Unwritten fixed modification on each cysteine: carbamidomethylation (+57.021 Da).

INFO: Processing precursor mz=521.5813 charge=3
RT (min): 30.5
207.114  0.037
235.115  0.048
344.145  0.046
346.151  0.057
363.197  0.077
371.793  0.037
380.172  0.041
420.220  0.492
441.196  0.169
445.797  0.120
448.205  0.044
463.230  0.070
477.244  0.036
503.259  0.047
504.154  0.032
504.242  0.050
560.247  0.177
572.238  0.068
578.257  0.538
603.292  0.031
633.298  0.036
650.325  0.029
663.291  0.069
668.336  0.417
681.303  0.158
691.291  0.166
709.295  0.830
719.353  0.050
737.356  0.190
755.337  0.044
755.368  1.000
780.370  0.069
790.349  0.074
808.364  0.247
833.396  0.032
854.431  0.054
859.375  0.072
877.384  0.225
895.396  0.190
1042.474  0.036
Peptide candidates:
  HPEVDMVSFTGSTR: near certain, 99%
Modified residues: none | Calculated monoisotopic mass: 1561.7195 Da | Matched intensity: 90% | Backbone bonds with an ion: 9 of 13 | Order not fixed by the main ion series: H1-P2, E3-V4, S12-R14
Interpreted peaks: {"235.115": "b2", "344.145": "internal-EVD", "346.151": "b3-H2O", "363.197": "y3", "420.220": "y4", "441.196": "internal-PEVD", "448.205": "b8(2+)", "463.230": "b4", "503.259": "y5-H2O", "504.242": "y5-NH3", "560.247": "b5-H2O", "572.238": "internal-PEVDM", "578.257": "b5", "650.325": "y6-H2O", "668.336": "y6", "681.303": "a6", "691.291": "b6-H2O", "709.295": "b6", "737.356": "y7-H2O", "755.368": "y7", "780.370": "a7", "790.349": "b7-H2O", "808.364": "b7", "854.431": "y8", "877.384": "b8-H2O", "895.396": "b8", "1042.474": "b9"}

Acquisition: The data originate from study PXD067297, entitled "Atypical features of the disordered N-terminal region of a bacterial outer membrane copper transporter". Species sampled: Caulobacter vibrioides NA1000. Sample conditions: strain: NA1000; medium: PYE. Digestion was done with trypsin. Recorded on timsTOF Pro.